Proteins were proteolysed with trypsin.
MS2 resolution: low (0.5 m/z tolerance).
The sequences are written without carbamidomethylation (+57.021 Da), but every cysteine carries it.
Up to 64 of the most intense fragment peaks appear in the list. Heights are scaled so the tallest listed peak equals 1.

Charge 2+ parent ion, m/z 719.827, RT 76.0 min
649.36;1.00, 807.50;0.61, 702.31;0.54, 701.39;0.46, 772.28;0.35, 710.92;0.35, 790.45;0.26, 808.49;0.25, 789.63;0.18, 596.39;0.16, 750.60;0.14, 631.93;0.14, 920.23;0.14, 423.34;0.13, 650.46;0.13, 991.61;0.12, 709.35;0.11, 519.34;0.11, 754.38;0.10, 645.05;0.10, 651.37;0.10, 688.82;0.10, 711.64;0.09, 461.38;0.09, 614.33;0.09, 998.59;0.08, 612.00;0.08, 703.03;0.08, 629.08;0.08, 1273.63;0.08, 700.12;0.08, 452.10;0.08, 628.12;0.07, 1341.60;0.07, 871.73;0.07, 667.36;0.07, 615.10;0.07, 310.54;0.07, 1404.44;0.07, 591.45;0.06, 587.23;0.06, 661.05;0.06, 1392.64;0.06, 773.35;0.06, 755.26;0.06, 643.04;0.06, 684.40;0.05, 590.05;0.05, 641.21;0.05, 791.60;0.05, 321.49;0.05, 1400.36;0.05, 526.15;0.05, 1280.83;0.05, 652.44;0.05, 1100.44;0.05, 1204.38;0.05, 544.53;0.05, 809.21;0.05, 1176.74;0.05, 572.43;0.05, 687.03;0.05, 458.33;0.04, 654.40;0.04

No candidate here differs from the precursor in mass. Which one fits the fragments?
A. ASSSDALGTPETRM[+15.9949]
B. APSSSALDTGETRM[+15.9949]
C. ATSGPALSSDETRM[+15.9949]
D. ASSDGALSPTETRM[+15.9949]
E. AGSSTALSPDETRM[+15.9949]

ASSSDALGTPETRM[+15.9949], choice A. Matched b and y ions per candidate: 14 for A, 4 for B, 7 for C, 7 for D and 6 for E.

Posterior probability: 0.99
Marked peaks: y3 = 423.34 | y5 = 649.36 | y6 = 750.60 | y7 = 807.50 | y9 = 991.61 | y13++ = 684.40 | b6 = 519.34 | b9 = 790.45 | b13 = 1273.63 | y12-H2O++ = 631.93 | b7-H2O = 614.33 | b11-H2O = 998.59 | precursor-H2O++ = 710.92 | y5 isotope = 650.46 | b9 isotope = 791.60 | y7 isotope = 808.49